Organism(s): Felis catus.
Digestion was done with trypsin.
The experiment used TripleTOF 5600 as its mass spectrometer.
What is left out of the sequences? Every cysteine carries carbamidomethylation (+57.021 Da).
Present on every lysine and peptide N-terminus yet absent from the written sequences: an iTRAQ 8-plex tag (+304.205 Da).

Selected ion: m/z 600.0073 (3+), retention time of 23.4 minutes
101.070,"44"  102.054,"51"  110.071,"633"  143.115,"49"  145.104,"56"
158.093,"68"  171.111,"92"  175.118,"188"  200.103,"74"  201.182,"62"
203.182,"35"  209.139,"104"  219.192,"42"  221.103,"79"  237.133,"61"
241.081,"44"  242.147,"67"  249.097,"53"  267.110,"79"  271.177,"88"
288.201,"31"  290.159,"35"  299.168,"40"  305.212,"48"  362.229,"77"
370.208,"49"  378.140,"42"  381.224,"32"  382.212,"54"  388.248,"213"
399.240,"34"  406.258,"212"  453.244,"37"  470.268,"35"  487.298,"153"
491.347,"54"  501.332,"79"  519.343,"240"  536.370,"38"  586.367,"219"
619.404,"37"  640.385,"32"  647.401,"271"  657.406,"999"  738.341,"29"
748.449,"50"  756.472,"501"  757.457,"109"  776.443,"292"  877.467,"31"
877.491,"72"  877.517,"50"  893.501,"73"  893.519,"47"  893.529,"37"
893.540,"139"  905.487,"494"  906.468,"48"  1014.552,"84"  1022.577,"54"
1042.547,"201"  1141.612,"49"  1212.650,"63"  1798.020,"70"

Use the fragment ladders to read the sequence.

For the precursor at m/z 600.0073 in charge state 3+, the neutral mass is 1797.000 Da.

y series (read from the C-terminus; start 19.018, water plus a proton):
y1 175.118: +156.100 = R
y2 288.201: +113.083 = L/I
y4 487.298: +199.097 = a mass that would fit A + Q
y5 586.367: +99.069 = V
y6 657.406: +71.039 = A
y7 756.472: +99.066 = V
y8 893.529: +137.057 = H
y9 1022.577: +129.048 = E
Final y -> MH+: 775.43 = an unread stretch

b ions, from the N-terminus, starting at a proton (1.007):
b1 406.258: +405.251 = T with the terminal +304.21
b2 519.343: +113.085 = L/I
b3 647.401: +128.058 = Q
b4 776.443: +129.042 = E
b5 905.487: +129.044 = E
b6 1042.547: +137.060 = H
b7 1141.612: +99.065 = V
b8 1212.650: +71.038 = A

Reading, N- to C-terminus: TLQEEHVAV[gap 199.097]LR (unresolved stretches are given as masses). I and L are not distinguished.

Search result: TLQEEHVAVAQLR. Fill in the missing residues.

199.097: AQ, 199.096 by calculation
Its calculated mass is 1797.005 Da, and the precursor gives 1797.000.

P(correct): 99%
Peaks accounted for: 657.406: y6; 110.071: Imm-H; 756.472: y7; 905.487: b5; 776.443: b4; 647.401: b3; 519.343: b2; 586.367: y5; 406.258: b1; 1042.547: b6; 175.118: y1; 487.298: y4; 209.139: internal HV-CO; 171.111: internal VA; 271.177: y2-NH3; 1014.552: a6; 501.332: b2-H2O; 267.110: internal EH; 200.103: internal AQ; 877.491: a5; 1798.020: parent; 158.093: y1-NH3; 242.147: internal LQ; 1212.650: b8; 237.133: internal HV; 1022.577: y9; 491.347: a2; 249.097: internal EH-H2O; 102.054: Imm-E; 748.449: a4; 370.208: internal AVAQ; 1141.612: b7; 305.212: cleaved tag; 101.070: Imm-Q; 299.168: internal VAQ; 893.529: y8; 619.404: a3; 470.268: y4-NH3; 288.201: y2